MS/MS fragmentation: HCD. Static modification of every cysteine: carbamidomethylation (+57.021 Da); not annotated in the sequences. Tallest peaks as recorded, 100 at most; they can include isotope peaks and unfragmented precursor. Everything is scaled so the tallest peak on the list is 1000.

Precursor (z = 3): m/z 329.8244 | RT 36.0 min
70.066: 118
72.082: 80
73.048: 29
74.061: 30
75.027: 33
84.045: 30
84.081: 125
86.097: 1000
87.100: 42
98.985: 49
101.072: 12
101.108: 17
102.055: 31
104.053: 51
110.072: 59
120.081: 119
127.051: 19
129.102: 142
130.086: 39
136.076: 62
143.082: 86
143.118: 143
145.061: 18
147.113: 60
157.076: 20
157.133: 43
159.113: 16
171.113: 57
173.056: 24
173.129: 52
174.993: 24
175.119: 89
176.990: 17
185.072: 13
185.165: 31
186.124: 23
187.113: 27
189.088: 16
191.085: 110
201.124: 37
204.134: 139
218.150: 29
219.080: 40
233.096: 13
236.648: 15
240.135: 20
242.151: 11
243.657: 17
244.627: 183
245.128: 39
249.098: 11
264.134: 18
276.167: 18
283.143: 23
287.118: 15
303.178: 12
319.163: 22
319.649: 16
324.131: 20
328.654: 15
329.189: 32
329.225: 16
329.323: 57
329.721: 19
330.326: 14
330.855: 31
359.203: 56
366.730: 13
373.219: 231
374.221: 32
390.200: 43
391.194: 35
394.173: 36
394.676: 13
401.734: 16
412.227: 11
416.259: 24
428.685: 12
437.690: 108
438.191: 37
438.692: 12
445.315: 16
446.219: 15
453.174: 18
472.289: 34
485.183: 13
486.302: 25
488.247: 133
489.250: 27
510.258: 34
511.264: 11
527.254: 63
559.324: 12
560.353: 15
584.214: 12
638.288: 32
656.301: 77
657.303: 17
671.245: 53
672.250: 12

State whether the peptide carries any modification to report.
Modifications to report: none.

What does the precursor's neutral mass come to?
Mass (neutral) 986.451 Da, computed as (m/z − 1.00728) × 3.

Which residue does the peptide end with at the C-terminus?
K, lysine.

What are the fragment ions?
147.113 y1; 74.061 y1++; 204.134 y2; 319.163 y3; 390.200 y4; 527.254 y5; 264.134 y5++; 656.301 y6; 394.173 y7++; 437.690 y8++; 201.124 b2; 129.102 y1-H2O; 130.086 y1-NH3; 186.124 y2-H2O; 638.288 y6-H2O; 319.649 y6-H2O++; 428.685 y8-H2O++; 173.129 a2; 145.061 DG-CO internal; 173.056 DG internal; 191.085 SM-CO internal; 219.080 SM internal; 324.131 HAD internal; 453.174 EHAD internal; 485.183 SMEH internal; 84.045 immonium E-H2O; 84.081 immonium K-NH3; 86.097 immonium L/I; 101.108 immonium K; 102.055 immonium E; 104.053 immonium M; 110.072 immonium H; 87.100 immonium L/I isotope; 394.676 y7++ isotope; 438.191 y8++ isotope; 438.692 y8++ 2nd isotope; 657.303 y6 isotope

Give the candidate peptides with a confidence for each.
LSMEHADGK, probability 99%

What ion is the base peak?
You are looking at immonium L/I at m/z 86.097, which corresponds to the immonium ion of leucine or isoleucine.